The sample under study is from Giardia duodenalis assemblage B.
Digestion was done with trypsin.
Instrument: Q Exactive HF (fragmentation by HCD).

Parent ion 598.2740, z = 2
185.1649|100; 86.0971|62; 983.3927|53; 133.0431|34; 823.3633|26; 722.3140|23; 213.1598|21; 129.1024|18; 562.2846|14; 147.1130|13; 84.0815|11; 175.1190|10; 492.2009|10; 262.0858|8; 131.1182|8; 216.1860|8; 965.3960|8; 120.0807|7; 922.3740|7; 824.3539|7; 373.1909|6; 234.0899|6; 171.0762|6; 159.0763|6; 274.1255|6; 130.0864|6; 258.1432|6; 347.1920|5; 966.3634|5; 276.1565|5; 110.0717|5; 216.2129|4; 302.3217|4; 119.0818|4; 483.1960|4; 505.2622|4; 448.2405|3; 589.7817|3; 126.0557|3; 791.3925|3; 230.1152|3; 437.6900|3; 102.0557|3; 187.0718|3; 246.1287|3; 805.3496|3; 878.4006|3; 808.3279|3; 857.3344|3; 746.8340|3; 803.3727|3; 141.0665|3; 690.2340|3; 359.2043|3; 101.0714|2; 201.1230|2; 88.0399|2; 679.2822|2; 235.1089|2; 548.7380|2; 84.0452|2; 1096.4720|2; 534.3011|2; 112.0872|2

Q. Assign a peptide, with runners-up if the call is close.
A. {"VIC[Carbamidomethyl]TC[Carbamidomethyl]GGTAEK": "99%"}

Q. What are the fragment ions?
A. 147.1130: y1, 276.1565: y2, 347.1920: y3, 448.2405: y4, 505.2622: y5, 562.2846: y6, 722.3140: y7, 823.3633: y8, 983.3927: y9, 492.2009: y9++, 1096.4720: y10, 548.7380: y10++, 213.1598: b2, 373.1909: b3, 129.1024: y1-H2O, 130.0864: y1-NH3, 258.1432: y2-H2O, 805.3496: y8-H2O, 966.3634: y9-NH3, 483.1960: y9-H2O++, 185.1649: a2, 141.0665: int GT-H2O, 159.0763: int GT, 230.1152: int GTA, 234.0899: int C[Carbamidomethyl]T-CO, 262.0858: int C[Carbamidomethyl]T, 84.0452: imm E-H2O, 84.0815: imm K-NH3, 86.0971: imm L/I, 102.0557: imm E, 133.0431: imm C(cam)

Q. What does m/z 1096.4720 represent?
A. Assignment for m/z 1096.4720: y10, i.e. the last 10 residues (ICTCGGTAEK), charge 1+.

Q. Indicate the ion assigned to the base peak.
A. The peak at m/z 185.1649 is assigned to a2, which represents the first 2 residues (VI), charge 1+, minus CO.

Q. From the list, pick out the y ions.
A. y1, y2, y3, y4, y5, y6, y7, y8, y9 and y10.

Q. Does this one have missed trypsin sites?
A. None.